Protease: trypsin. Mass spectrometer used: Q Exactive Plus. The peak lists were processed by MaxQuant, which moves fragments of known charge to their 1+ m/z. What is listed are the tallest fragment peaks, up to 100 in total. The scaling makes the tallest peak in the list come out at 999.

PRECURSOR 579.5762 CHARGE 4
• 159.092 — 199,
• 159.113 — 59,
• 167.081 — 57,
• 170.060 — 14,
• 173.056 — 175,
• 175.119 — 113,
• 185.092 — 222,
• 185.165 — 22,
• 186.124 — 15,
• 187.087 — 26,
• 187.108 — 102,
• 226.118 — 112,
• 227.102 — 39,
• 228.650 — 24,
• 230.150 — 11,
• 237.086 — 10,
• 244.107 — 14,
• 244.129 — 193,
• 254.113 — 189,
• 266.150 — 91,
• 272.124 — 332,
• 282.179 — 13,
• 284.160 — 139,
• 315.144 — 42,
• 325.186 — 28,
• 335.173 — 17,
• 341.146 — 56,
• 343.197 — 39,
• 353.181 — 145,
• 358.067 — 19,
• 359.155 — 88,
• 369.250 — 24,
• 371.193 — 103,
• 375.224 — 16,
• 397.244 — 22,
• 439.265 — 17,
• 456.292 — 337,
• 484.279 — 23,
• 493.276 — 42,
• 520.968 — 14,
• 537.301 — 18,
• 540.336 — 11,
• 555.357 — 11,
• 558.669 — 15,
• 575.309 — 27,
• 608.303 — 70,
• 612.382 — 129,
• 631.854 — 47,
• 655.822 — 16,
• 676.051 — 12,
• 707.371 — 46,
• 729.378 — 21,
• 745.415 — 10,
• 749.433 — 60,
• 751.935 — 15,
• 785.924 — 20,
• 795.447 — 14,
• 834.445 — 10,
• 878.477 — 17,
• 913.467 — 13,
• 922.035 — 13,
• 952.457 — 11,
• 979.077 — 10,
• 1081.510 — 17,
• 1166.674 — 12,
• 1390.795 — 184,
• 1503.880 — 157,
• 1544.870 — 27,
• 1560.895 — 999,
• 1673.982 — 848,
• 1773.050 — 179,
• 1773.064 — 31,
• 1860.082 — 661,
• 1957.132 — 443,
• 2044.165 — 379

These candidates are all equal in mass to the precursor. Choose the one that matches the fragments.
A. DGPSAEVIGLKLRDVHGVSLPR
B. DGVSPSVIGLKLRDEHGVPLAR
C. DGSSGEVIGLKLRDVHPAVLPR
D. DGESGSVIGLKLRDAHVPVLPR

Best fit: B
Matched b and y ion counts: 2 for A, 25 for B, 3 for C and 2 for D.

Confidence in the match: 99%
Peaks accounted for: internal VS-CO = 159.113, internal SP-H2O = 167.081, b2 = 173.056, y1 = 175.119, internal SP = 185.092, internal VS = 187.108, y4(2+) = 228.650, a3 = 244.129, b3-H2O = 254.113, internal VSP-H2O = 266.150, b3 = 272.124, internal PLA = 282.179, internal VSP = 284.160, b4-H2O = 341.146, b4 = 359.155, internal VSPS = 371.193, y7(2+) = 375.224, internal PSVI = 397.244, y4-NH3 = 439.265, y4 = 456.292, y14(3+) = 520.968, y5 = 555.357, y15(3+) = 558.669, y10(2+) = 575.309, y6 = 612.382, y11(2+) = 631.854, y7 = 749.433, y8 = 878.477, y17-NH3(2+) = 922.035, y18(2+) = 979.077, b12 = 1166.674, y12 = 1390.795, y13 = 1503.880, y14 = 1560.895, y15 = 1673.982, y16 = 1773.050, y17 = 1860.082, y18 = 1957.132, y19 = 2044.165